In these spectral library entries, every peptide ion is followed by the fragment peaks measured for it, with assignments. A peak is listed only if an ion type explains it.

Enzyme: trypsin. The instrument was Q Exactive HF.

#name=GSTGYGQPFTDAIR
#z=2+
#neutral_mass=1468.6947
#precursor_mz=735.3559
m/e;I(rel);Annotation
1004.521;32;y9
987.487;8;y9-NH3
930.462;7;y8-NH3
819.437;100;y7
802.407;5;y7-NH3
722.387;8;y6
575.315;9;y5
532.238;6;int. PFTDA
474.266;8;y4
359.240;26;y3
288.203;5;y2
285.120;9;b4-H2O
278.114;7;int. GYG
228.099;8;b3-H2O
226.119;6;int. QP
221.093;11;int. GY
193.098;11;int. GY-CO
186.087;6;int. GQ
175.119;21;y1
159.077;6;int. TG
158.093;5;y1-NH3
136.076;38;Y immonium
120.081;16;F immonium
Estimated confidence: confident

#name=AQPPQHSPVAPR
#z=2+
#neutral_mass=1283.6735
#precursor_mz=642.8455
m/e;I(rel);Annotation
1085.577;68;y10
988.529;100;y9
891.482;20;y8
763.423;84;y7
626.361;82;y6
547.259;22;int. PPQHS
543.295;82;y10²⁺
539.332;77;y5
323.172;37;int. QPP
272.171;41;y2
255.144;25;y2-NH3
200.103;78;b2
183.076;34;b2-NH3
175.119;51;y1
Estimated confidence: confident

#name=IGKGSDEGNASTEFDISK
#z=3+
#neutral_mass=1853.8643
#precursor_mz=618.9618
m/e;I(rel);Annotation
926.458;7;y8
858.400;7;b9
839.418;6;y7
744.346;6;b8
738.361;5;y6
609.323;10;y5
462.256;8;y4
347.231;8;y3
234.145;21;y2
147.113;15;y1
141.103;5;b3-H2O²⁺
130.087;8;y1-NH3
129.102;100;y1-H2O
120.081;20;F immonium
Estimated confidence: confident

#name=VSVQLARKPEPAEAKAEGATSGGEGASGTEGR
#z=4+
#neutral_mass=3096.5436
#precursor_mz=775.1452
m/e;I(rel);Annotation
1476.792;12;b14
1165.503;17;y13
1108.642;18;b10
1064.441;31;y12
977.426;37;y11
920.400;23;y10
882.545;20;b8
863.378;11;y9
734.341;100;y8
677.315;31;y7
606.284;89;y6
519.252;46;y5
462.224;9;y4
315.167;10;int. SVQ
298.138;11;int. EPA
272.124;9;int. AEA
268.165;19;b3-H2O
244.092;9;int. GGE
232.140;25;y2
228.133;13;int. VQ
227.102;10;int. PE
216.098;13;int. GAS
189.088;15;int. TS
187.107;24;b2
187.071;21;int. EG
175.118;21;y1
173.092;13;int. AT
171.077;9;int. TS-H2O
169.096;11;b2-H2O
161.091;11;int. TS-CO
159.112;30;a2
159.076;14;int. AS
158.092;10;y1-NH3
Estimated confidence: confident

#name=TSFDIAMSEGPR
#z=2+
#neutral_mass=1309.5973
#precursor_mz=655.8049
m/e;I(rel);Annotation
860.423;17;y8
747.343;55;y7
676.311;26;y6
430.716;15;y8²⁺
329.192;24;y3
255.148;17;y2-NH3
189.086;33;b2
175.119;22;y1
161.093;17;a2
120.081;100;F immonium
Estimated confidence: confident